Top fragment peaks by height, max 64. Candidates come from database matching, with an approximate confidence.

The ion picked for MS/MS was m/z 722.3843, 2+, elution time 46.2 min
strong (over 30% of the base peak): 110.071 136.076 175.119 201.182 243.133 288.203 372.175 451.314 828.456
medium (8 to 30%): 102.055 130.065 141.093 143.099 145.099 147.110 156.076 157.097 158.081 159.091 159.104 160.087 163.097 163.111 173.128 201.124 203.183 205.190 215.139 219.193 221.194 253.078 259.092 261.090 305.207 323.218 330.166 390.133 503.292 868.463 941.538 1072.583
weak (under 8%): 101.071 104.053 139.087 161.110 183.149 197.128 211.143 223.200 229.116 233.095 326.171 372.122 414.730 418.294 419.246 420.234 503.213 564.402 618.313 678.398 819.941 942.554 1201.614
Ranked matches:
1. LEEMLPLDTNIR (confidence 0.99)
PTMs: none; Error: +7.0 ppm; Share of listed intensity explained: 40%; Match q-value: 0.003; From protein: Exportin-1 (C7M84_011925, A0A423T056); Location: 260-271; Order not shown by the fragments: L1-E2, P6-L7, T9-N10
Fragment annotation:
828.456 y7+
243.133 b2+
372.175 b3+
288.203 y2+
175.119 y1+
503.292 y4+
215.139 a2+
941.538 y8+
102.055 immonium E
390.133 internal EEM
330.166 internal LDT
1072.583 y9+
104.053 immonium M
503.213 b4+
1201.614 y10+
414.730 y7++
372.122 internal EEM-H2O
618.313 y5+
326.171 internal PLD

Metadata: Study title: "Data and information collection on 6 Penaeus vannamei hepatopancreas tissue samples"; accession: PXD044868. The sample was prepared from Penaeus vannamei. Sample details: material: hepatopancreas; treatment: white spot syndrome virus infection; time: 12 h post infection. Proteolytic enzyme: trypsin. MS/MS acquired on Q Exactive HF.